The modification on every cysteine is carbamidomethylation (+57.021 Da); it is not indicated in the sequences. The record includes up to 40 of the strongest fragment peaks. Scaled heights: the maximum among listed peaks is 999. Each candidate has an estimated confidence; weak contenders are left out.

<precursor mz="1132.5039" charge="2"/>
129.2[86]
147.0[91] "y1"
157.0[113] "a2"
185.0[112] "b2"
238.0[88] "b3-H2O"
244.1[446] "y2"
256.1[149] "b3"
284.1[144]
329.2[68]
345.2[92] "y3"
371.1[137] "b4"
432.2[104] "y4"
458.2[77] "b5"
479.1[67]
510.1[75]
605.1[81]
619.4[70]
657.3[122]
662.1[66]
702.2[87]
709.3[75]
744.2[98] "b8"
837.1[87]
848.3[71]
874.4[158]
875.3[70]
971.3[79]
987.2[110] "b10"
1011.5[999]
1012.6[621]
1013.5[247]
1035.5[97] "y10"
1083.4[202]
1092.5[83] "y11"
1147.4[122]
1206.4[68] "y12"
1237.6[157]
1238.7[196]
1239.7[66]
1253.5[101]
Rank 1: SPADSGNDQDANGTSSSQLSTPK [99%]
Formula: C88H142N28O42 | Monoisotopic mass: 2262.9836 Da | Share of listed intensity explained: 31% | Backbone bonds with an ion: 13 of 22 | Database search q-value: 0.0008 | From protein: Neuronal migration protein doublecortin (Dcx, Q9ESI7) | Stretches of unproven order: S1-P2, G6-D8, Q9-D10, T14-L19

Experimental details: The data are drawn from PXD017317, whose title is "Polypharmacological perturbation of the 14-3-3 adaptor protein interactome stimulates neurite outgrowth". Organism(s): Rattus norvegicus. The sample: material: cortical neuron lysate; time: 7 days in vitro; extract: GST-14-3-3 epsilon pull-down. The proteins were cleaved with trypsin. Data were collected on Orbitrap Fusion. MS2 resolution: low (0.5 m/z tolerance).